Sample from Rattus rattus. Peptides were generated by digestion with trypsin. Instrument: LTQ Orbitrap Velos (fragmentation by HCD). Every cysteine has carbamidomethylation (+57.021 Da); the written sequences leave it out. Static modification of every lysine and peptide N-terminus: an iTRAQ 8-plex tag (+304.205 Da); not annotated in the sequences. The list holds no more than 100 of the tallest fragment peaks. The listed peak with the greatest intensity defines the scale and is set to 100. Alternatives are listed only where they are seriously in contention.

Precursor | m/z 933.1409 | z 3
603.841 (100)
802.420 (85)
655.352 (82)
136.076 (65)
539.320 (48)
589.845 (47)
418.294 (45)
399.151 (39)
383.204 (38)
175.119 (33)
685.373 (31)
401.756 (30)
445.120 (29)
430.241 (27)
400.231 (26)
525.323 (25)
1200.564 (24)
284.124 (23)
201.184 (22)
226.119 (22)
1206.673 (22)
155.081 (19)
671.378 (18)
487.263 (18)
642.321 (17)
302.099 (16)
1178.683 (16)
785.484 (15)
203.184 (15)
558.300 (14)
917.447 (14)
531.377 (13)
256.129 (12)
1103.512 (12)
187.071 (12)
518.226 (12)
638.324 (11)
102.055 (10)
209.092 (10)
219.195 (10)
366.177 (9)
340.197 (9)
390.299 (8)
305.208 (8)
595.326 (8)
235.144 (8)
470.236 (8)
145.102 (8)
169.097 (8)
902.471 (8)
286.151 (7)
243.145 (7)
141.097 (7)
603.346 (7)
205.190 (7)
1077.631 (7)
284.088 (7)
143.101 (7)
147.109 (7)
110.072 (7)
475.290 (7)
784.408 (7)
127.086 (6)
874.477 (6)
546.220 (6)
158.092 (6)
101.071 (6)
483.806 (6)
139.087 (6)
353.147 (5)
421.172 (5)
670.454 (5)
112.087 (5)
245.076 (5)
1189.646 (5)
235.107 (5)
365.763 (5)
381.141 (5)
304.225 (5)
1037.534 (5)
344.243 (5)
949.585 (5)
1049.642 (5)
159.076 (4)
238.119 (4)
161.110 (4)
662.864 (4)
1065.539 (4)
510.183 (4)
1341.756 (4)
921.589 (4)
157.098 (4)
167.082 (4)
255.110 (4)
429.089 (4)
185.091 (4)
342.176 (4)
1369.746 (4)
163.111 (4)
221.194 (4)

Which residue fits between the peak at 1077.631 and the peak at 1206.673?
Subtraction gives 129.042, which matches the residue mass of glutamate (E) (129.043).

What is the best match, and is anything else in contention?
LIRDFQEYVEPGEDFPASPQR
How sure: 99%
Other contenders: none

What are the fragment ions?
{"Q immonium": 101.071, "E immonium": 102.055, "R-NH3 immonium": 112.087, "int(PG-CO)": 127.086, "Y immonium": 136.076, "int(PG)": 155.081, "int(SP-CO)": 157.098, "y1-NH3": 158.092, "int(AS)": 159.076, "int(SP-H2O)": 167.082, "int(PA)": 169.097, "y1": 175.119, "int(SP)": 185.091, "int(GE)": 187.071, "int(PQ)": 226.119, "int(PAS-H2O)": 238.119, "int(ED)": 245.076, "int(PAS)": 256.129, "int(GED-H2O)": 284.088, "int(EPG)": 284.124, "y2-NH3": 286.151, "int(GED)": 302.099, "tag ion": 305.208, "b3 2+": 344.243, "y3-NH3": 383.204, "a1": 390.299, "int(PGED)": 399.151, "y3": 400.231, "b4 2+": 401.756, "b1": 418.294, "int(QEY)": 421.172, "y4-NH3": 470.236, "b5 2+": 475.290, "y4": 487.263, "b2": 531.377, "b6 2+": 539.320, "int(PGEDF)": 546.220, "y5": 558.300, "b7-NH3 2+": 595.326, "b7 2+": 603.841, "y6-NH3": 638.324, "y6": 655.352, "b3-NH3": 670.454, "b8 2+": 685.373, "y7-H2O": 784.408, "b4-NH3": 785.484, "y7": 802.420, "y8": 917.447, "a5": 921.589, "b5": 949.585, "a6": 1049.642, "b6": 1077.631, "y10": 1103.512, "a7": 1178.683, "b7-NH3": 1189.646, "y11": 1200.564, "b7": 1206.673, "a8": 1341.756, "b8": 1369.746}

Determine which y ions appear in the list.
y1, y3, y4, y5, y6, y7, y8, y10 and y11.

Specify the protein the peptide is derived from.
Cytoplasmic dynein 1 light intermediate chain 1 (Dync1li1, Q9QXU8, Rattus norvegicus), residues 190 to 210.

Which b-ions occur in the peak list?
b1, b2, b3, b4, b5, b6, b7 and b8.